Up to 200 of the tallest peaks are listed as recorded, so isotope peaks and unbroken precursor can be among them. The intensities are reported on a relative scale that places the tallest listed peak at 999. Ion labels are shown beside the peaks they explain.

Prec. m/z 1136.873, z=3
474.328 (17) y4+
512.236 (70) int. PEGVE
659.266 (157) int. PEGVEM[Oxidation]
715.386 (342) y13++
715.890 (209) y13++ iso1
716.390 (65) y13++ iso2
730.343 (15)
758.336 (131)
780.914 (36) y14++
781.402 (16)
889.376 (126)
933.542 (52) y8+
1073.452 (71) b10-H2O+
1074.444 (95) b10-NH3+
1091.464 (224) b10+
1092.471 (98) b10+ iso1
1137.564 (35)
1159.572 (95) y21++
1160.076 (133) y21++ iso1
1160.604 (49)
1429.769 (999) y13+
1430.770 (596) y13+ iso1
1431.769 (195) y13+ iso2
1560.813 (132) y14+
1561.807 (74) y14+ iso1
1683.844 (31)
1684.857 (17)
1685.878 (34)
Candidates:
1) TTDVTGNC[Carbamidomethyl]ELPEGVEM[Oxidation]VMPGDNIQMTVTLIK, 60%
Measured neutral mass: 3407.597 Da

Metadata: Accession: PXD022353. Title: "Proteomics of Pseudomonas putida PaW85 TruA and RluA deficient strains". The sample comes from Pseudomonas putida KT2440. Conditions of this sample: strain: PaW85 (KT2440 isogenic); material: whole cells; genotype: wild type; medium: M9 glucose + casamino acids; time: mid-log phase. Digestion enzyme: trypsin. The peptides were measured on LTQ Orbitrap XL.